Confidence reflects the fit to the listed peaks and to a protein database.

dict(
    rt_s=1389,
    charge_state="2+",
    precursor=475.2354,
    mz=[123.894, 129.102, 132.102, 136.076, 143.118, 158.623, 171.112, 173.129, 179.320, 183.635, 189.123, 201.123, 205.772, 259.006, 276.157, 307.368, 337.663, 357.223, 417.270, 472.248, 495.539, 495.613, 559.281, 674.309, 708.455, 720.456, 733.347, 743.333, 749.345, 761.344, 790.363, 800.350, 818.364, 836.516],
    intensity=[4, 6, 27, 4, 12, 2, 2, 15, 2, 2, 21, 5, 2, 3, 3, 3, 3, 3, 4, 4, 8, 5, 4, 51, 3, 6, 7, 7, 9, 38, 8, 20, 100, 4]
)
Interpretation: TVRDSDSGL (prob. 99%)
Mods: none; Molecular formula: C37H64N12O17; Intensity explained: 82%; Bond coverage: 7 of 8; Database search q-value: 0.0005; From protein: Myeloid leukemia factor 2 (MLF2, Q15773); Organism: Homo sapiens; Residues whose order the peaks leave open: T1-V2
Fragment ions: {"132.102": "y1+", "171.112": "y2-H2O+", "173.129": "a2+", "189.123": "y2+", "201.123": "b2+", "276.157": "y3+", "337.663": "b6++", "357.223": "b3+", "472.248": "b4+", "559.281": "b5+", "674.309": "b6+", "733.347": "a7+", "743.333": "b7-H2O+", "749.345": "y7+", "761.344": "b7+", "790.363": "a8+", "800.350": "b8-H2O+", "818.364": "b8+"}

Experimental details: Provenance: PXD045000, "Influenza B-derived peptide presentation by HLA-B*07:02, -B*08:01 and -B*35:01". The sample analysed here came from Homo sapiens. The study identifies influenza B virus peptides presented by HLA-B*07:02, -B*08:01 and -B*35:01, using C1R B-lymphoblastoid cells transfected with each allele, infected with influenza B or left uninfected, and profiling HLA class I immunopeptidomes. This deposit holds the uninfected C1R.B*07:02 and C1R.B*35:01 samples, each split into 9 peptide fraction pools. No enzymatic digestion preceded the measurement of these peptides. Instrument used: Q Exactive.